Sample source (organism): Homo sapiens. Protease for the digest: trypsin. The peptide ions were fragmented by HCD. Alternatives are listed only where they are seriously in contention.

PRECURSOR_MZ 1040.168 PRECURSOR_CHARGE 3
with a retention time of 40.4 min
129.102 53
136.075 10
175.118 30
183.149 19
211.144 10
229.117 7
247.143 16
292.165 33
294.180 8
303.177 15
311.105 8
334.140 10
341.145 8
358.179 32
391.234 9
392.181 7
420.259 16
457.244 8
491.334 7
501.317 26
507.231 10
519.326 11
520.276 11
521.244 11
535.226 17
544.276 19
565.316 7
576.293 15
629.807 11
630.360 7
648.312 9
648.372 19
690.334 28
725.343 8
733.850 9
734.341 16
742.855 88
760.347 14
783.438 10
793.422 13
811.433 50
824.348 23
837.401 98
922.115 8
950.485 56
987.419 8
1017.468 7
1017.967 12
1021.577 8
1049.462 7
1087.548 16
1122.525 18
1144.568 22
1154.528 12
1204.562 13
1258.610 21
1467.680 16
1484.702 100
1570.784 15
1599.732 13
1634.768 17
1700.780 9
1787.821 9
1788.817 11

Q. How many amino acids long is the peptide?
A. The peptide has 25 residues.

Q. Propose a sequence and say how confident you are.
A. {"KYKVEYPIM(+15.99)YSTDPENGHIFNC(+57.02)IQR": 0.99}

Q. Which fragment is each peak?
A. 175.118 [y1]; 303.177 [y2]; 576.293 [y4]; 690.334 [y5]; 837.401 [y6]; 950.485 [y7]; 1087.548 [y8]; 544.276 [y8++]; 1144.568 [y9]; 1258.610 [y10]; 629.807 [y10++]; 1484.702 [y12]; 742.855 [y12++]; 1599.732 [y13]; 1700.780 [y14]; 1787.821 [y15]; 1049.462 [y17++]; 1154.528 [y19++]; 292.165 [b2]; 420.259 [b3]; 519.326 [b4]; 648.372 [b5]; 811.433 [b6]; 1021.577 [b8]; 1634.768 [b13]; 1467.680 [y12-NH3]; 733.850 [y12-H2O++]; 734.341 [y12-NH3++]; 1122.525 [y19-CH4SO++]; 501.317 [b4-H2O]; 630.360 [b5-H2O]; 793.422 [b6-H2O]; 1570.784 [b13-CH4SO]; 491.334 [a4]; 783.438 [a6]; 183.149 [int(PI-CO)]; 211.144 [int(PI)]; 229.117 [int(VE)]; 311.105 [int(M(+15.99)Y)]; 341.145 [int(PEN)]; 358.179 [int(PIM(+15.99))]; 391.234 [int(YKV)]; 392.181 [int(VEY)]; 520.276 [int(YKVE)]; 521.244 [int(YPIM(+15.99))]; 535.226 [int(PENGH)]; 648.312 [int(PENGHI)]; 136.075 [immonium Y]; 1788.817 [y15 iso1]

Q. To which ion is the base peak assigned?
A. m/z: 1484.702 | Ion: y12 | Description: the last 12 residues (PENGHIFNCIQR), charge 1+

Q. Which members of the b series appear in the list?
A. b2, b3, b4, b5, b6, b8 and b13.

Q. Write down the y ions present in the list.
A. y1, y2, y4, y5, y6, y7, y8, y9, y10, y12, y13, y14, y15, y17 and y19.